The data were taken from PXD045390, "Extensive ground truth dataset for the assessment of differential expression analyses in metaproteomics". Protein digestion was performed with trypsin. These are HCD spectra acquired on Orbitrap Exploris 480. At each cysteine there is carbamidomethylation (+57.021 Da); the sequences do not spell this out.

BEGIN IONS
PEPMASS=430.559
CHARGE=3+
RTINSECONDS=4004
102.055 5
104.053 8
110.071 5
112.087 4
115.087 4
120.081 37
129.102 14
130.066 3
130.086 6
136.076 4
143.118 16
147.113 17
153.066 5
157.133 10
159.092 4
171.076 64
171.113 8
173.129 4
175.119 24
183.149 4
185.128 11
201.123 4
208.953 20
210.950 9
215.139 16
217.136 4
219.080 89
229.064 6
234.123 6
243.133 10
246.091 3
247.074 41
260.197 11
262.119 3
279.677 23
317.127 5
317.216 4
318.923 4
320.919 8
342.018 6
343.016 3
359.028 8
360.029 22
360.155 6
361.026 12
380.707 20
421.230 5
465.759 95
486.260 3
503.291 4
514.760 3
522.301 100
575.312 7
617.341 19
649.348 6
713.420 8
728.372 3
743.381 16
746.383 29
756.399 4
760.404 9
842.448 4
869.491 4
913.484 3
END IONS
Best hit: DMLAVSDNLRR
Est. probability: 99%
PTMs: none | Intensity explained: 54% | Backbone bonds with an ion: 5 of 10
Peak labels: 104.053 [immonium M]; 112.087 [immonium R-NH3]; 143.118 [AV-CO internal]; 157.133 [LA-CO internal]; 171.113 [AV internal]; 175.119 [y1]; 185.128 [LA internal]; 219.080 [a2]; 229.064 [b2-H2O]; 247.074 [b2]; 279.677 [y4(2+)]; 360.155 [b3]; 380.707 [y6(2+)]; 465.759 [y8(2+)]; 522.301 [y9(2+)]; 743.381 [y6-NH3]; 760.404 [y6]; 842.448 [y7-NH3]; 913.484 [y8-NH3]